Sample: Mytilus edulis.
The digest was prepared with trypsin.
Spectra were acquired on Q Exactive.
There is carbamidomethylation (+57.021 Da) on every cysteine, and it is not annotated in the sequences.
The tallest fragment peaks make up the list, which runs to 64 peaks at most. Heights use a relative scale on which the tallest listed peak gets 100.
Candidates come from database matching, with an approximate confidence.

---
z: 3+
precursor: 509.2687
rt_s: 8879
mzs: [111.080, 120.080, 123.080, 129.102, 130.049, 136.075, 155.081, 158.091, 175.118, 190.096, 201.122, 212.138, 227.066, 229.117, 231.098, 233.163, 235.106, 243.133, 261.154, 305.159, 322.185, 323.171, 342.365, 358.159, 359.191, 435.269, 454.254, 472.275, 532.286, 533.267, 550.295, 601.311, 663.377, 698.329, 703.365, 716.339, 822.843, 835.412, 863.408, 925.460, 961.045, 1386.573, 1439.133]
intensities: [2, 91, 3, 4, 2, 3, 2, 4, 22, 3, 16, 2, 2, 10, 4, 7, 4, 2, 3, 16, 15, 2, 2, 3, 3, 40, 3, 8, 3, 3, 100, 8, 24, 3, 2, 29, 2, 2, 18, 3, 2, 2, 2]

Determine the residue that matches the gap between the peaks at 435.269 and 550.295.
Spacing 115.026 -> aspartate (D), residue mass 115.027.

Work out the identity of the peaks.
{"y1 +R": 175.118, "y2 +F": 322.185, "y3 +L": 435.269, "y4 +D": 550.295, "y5 +I": 663.377, "y7 +DF": 925.460, "b3 +KTE": 359.191, "b4 +L": 472.275, "b5 +E": 601.311, "b6 +D": 716.339, "b7 +F": 863.408, "y1-NH3": 158.091, "y2-NH3": 305.159, "y4-H2O": 532.286, "y4-NH3": 533.267, "b2-H2O": 212.138, "b6-H2O": 698.329, "a7": 835.412, "ID-CO internal": 201.122, "ID internal": 229.117, "TE internal": 231.098, "EL internal": 243.133, "LED internal": 358.159, "Imm-F": 120.080}

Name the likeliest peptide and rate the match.
- KTELEDFIDLFR - 99%

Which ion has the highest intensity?
Peak m/z 550.295 -> y4: the last 4 residues (DLFR), charge 1+.

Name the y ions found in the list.
y1, y2, y3, y4, y5 and y7.

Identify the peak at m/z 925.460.
Assignment for m/z 925.460: y7, i.e. the last 7 residues (DFIDLFR), charge 1+.